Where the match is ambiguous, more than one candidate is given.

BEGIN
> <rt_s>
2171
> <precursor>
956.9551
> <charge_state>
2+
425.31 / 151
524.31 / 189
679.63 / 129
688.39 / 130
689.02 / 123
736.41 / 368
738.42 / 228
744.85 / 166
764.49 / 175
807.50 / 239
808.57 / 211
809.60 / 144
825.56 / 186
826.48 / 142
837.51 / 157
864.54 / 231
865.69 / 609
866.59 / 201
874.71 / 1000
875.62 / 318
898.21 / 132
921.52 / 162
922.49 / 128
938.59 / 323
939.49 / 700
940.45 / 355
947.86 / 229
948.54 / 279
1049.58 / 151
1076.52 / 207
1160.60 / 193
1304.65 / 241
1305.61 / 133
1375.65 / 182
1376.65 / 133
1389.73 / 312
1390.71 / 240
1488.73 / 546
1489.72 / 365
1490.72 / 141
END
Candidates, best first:
  GTLDHPDQPDLDAIKMF (prob. 99%)
Formula: C84H129N21O28S; Monoisotopic mass: 1911.9037 Da; Error: -4.2 ppm; Organism: Homo sapiens; Cleavage: one end was not made by the enzyme
Identified fragments: y3 = 425.31 | b5 = 524.31 | b13^2 = 688.39 | b7 = 736.41 | y7 = 837.51 | b8 = 864.54 | b16^2 = 874.71 | parent-H2O^2 = 947.86 | y9 = 1049.58 | b10 = 1076.52 | y10-NH3 = 1160.60 | b12 = 1304.65 | b12 13C = 1305.61 | b13 = 1375.65 | b13 13C = 1376.65 | y12 = 1389.73 | y12 13C = 1390.71 | b14 = 1488.73 | b14 13C = 1489.72

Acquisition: The biological material was derived from Homo sapiens. Sample details: strain: MCF-10A; material: cells, GFP-CELF1 immunoprecipitate gel band; genotype: overexpression of GFP-tagged wild-type CELF1; extract: chymotrypsin digest. The digestion used chymotrypsin. Spectra were recorded on Orbitrap Fusion Lumos using CID fragmentation. Fragment masses are of low resolution, good to about 0.5 m/z.